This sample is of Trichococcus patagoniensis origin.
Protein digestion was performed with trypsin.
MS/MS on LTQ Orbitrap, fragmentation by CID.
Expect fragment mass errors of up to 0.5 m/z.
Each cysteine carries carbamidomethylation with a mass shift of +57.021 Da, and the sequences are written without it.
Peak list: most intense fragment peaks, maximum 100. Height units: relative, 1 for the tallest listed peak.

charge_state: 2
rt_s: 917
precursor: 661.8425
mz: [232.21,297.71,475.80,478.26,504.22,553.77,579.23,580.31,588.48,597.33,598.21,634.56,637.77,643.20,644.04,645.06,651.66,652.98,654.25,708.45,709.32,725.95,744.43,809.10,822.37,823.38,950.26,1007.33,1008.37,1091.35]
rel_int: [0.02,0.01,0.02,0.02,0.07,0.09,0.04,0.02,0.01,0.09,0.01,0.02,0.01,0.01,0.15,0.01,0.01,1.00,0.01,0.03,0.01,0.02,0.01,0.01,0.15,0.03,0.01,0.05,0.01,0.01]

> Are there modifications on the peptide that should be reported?
No modification to report.

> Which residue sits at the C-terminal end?
Arginine [R].

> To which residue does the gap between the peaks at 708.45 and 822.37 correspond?
The observed gap, 113.92, agrees with the residue mass of asparagine (N), 114.04.

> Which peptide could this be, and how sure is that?
ESVGKNETFVGR 99%

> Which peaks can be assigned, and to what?
y5 579.23 | y6 708.45 | y7 822.37 | y9 1007.33 | y9²⁺ 504.22 | y10²⁺ 553.77 | b6-H2O or y11²⁺ 597.33 | precursor-H2O²⁺ 652.98 | y5 M+1 580.31 | y6 M+1 709.32 | y7 M+1 823.38 | y9 M+1 1008.37

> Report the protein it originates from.
Aspartate-semialdehyde dehydrogenase (asd, A0A2T5IRF1), residues 294 to 305.

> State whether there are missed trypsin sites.
The sequence shows 1: after K5.

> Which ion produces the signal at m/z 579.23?
The ion y5 gives the peak at m/z 579.23; it corresponds to the last 5 residues (TFVGR), charge 1+.

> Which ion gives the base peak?
The peak at m/z 652.98 is the ion precursor-H2O²⁺, which here means the whole peptide after loss of water.